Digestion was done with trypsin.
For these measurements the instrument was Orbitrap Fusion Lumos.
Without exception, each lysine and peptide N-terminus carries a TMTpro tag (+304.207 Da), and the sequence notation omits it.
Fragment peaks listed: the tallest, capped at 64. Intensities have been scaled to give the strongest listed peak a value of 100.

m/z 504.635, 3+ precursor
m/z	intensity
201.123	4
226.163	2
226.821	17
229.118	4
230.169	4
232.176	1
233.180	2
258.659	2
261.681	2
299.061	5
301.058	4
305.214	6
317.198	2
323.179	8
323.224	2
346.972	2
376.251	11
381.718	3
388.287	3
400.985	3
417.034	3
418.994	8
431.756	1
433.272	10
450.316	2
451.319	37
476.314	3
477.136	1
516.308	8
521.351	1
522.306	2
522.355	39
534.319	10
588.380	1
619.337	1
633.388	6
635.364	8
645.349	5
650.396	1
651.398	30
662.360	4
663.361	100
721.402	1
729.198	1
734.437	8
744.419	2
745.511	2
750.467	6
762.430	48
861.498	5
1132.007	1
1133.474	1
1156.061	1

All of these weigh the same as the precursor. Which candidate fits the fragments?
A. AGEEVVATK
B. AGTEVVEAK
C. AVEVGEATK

B (AGTEVVEAK). Matches among the b and y ions: 4 for A, 12 for B and 3 for C.

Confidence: 0.99
Explained peaks:
451.319 y1
226.163 y1^2
522.355 y2
261.681 y2^2
651.398 y3
750.467 y4
376.251 b1
433.272 b2
534.319 b3
663.361 b4
762.430 b5
861.498 b6
633.388 y3-H2O
317.198 y3-H2O^2
516.308 b3-H2O
645.349 b4-H2O
744.419 b5-H2O
635.364 a4
734.437 a5
201.123 int EV-CO
229.118 int EV
305.214 cleaved tag